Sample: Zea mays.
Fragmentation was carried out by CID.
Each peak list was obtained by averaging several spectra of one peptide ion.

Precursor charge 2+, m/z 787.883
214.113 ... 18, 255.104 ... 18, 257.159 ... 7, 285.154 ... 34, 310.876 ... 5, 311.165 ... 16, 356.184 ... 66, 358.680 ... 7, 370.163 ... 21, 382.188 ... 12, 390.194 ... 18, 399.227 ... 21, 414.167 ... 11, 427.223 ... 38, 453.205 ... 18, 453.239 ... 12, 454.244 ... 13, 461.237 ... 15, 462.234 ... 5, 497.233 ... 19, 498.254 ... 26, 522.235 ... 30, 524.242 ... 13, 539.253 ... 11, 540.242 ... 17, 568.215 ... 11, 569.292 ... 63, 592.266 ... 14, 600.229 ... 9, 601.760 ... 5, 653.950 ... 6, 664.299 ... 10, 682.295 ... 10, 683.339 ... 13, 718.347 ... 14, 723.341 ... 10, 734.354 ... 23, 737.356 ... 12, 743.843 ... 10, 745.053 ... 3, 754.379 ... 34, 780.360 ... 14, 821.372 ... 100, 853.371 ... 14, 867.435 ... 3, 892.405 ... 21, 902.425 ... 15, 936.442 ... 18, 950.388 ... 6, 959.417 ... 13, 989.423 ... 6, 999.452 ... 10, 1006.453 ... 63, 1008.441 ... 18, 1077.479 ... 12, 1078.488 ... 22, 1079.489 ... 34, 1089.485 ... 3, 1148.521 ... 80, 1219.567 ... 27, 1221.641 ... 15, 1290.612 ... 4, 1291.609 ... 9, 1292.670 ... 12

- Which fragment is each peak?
  y4 390.19
y5 461.24
y6 592.27
y8 734.35
y9 821.37
y10 892.41
y11 1006.45
y12 1077.48
y12++ 539.25
y13 1148.52
y14 1219.57
y15 1290.61
b3 214.11
b4 285.15
b5 356.18
b6 427.22
b7 498.25
b8 569.29
b9 683.34
b10 754.38
y11-NH3 989.42
y14-NH3++ 601.76
y18-NH3++ 743.84
b10-NH3 737.36
a4 257.16
a6 399.23
y5 M+1 462.23

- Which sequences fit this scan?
  AAAAAAAANASAAMAEGGK (99%)

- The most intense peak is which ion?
  m/z 821.372 is due to y9, that is, the last 9 residues (SAAMAEGGK), charge 1+.

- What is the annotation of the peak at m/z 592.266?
  That peak, m/z 592.266, is y6: the last 6 residues (MAEGGK), charge 1+.

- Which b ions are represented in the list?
  b3, b4, b5, b6, b7, b8, b9 and b10.

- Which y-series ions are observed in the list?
  y4, y5, y6, y8, y9, y10, y11, y12, y13, y14 and y15.